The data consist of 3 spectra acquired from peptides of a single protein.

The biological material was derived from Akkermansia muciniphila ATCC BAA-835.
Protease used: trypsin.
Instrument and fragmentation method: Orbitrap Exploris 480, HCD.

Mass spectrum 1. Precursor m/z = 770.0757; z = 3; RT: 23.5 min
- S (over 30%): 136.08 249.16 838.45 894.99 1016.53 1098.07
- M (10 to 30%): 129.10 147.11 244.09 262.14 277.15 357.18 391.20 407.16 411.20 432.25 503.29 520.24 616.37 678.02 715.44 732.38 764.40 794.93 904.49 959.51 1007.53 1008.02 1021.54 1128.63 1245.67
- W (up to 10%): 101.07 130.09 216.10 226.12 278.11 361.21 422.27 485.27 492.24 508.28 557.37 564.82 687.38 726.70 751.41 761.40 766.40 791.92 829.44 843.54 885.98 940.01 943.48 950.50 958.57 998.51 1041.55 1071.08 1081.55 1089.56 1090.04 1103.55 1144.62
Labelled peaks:
  147.11 y1
  262.14 y2
  361.21 y3
  432.25 y4
  503.29 y5
  616.37 y6
  715.44 y7
  843.54 y8
  422.27 y8(2+)
  958.57 y9
  1144.62 y11
  1245.67 y12
  687.38 y13(2+)
  751.41 y14(2+)
  794.93 y15(2+)
  838.45 y16(2+)
  894.99 y17(2+)
  959.51 y18(2+)
  1016.53 y19(2+)
  678.02 y19(3+)
  1098.07 y20(2+)
  732.38 y20(3+)
  277.15 b2
  391.20 b3
  520.24 b4
  1081.55 b20(2+)
  129.10 y1-H2O
  130.09 y1-NH3
  485.27 y5-H2O
  829.44 y16-H2O(2+)
  885.98 y17-H2O(2+)
  950.50 y18-H2O(2+)
  1007.53 y19-H2O(2+)
  1008.02 y19-NH3(2+)
  1089.56 y20-NH3(2+)
  249.16 a2
  492.24 a4
  764.40 precursor-NH3(3+)
  216.10 SQ internal
  244.09 NE internal
  278.11 YN internal
  357.18 NEL internal
  407.16 YNE internal
  101.07 immonium Q
  136.08 immonium Y
Leading candidate: IYNELSSQKTGEDKVIAAVDK
ID confidence: 0.99

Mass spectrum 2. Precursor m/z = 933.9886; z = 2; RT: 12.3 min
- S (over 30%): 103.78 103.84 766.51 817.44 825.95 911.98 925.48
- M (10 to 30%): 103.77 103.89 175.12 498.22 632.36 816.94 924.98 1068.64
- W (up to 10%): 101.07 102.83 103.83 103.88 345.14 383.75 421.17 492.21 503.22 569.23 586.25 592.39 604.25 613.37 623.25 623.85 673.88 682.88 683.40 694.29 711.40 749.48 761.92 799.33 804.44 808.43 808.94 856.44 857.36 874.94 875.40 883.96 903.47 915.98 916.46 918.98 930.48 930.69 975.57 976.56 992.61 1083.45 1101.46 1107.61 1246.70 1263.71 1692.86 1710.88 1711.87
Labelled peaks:
  175.12 y1
  766.51 y6
  992.61 y8
  1263.71 y11
  632.36 y11(2+)
  682.88 y12(2+)
  711.40 y13(2+)
  761.92 y14(2+)
  825.95 y15(2+)
  345.14 b3
  503.22 b5
  604.25 b6
  1101.46 b11
  1692.86 b16
  749.48 y6-NH3
  975.57 y8-NH3
  1246.70 y11-NH3
  623.85 y11-NH3(2+)
  673.88 y12-H2O(2+)
  816.94 y15-H2O(2+)
  817.44 y15-NH3(2+)
  874.94 y16-NH3(2+)
  586.25 b6-H2O
  857.36 b9-H2O
  1083.45 b11-H2O
  924.98 precursor-H2O(2+)
  925.48 precursor-NH3(2+)
  498.22 PSSPE internal
  101.07 immonium Q
Leading candidate: TDQTGTPSSPEPPKLRR
ID confidence: 0.99

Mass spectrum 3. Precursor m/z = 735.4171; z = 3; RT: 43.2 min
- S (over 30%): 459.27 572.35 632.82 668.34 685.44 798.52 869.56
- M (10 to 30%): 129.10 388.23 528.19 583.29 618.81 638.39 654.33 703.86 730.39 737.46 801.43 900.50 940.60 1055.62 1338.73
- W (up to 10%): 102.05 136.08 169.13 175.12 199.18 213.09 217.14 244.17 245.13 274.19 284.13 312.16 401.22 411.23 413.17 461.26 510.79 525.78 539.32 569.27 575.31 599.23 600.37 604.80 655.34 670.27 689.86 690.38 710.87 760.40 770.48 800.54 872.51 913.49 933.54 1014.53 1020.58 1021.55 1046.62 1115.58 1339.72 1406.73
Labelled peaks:
  175.12 y1
  274.19 y2
  388.23 y3
  459.27 y4
  572.35 y5
  685.44 y6
  798.52 y7
  869.56 y8
  940.60 y9
  1055.62 y10
  312.16 b3
  411.23 b4
  539.32 b5
  638.39 b6
  737.46 b7
  1020.58 b10
  510.79 b10(2+)
  575.31 b11(2+)
  632.82 b12(2+)
  668.34 b13(2+)
  1406.73 b14
  703.86 b14(2+)
  760.40 b15(2+)
  900.50 b18-NH3(2+)
  169.13 a2
  213.09 PD internal
  284.13 PDA internal
  413.17 PDAE internal
  528.19 PDAED internal
  599.23 PDAEDA internal
  102.05 immonium E
Leading candidate: VPDVKVVPDAEDAALLLANVR
ID confidence: 0.99
Looks chimeric with: LRMLTDAVTSDASQIYELYGIDIKPK/4 at m/z 735.89, with y2 244.17, y5 600.37, b6 730.39, b7 801.43, y8 933.54, y9 1046.62, y11 1338.73

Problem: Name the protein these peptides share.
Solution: Uncharacterized protein (Amuc_0126, B2ULS6).

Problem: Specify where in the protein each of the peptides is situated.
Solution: TDQTGTPSSPEPPKLRR (2-18), VPDVKVVPDAEDAALLLANVR (369-389), IYNELSSQKTGEDKVIAAVDK (717-737).

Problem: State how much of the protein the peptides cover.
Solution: They account for 59 of the protein's 769 residues (8%).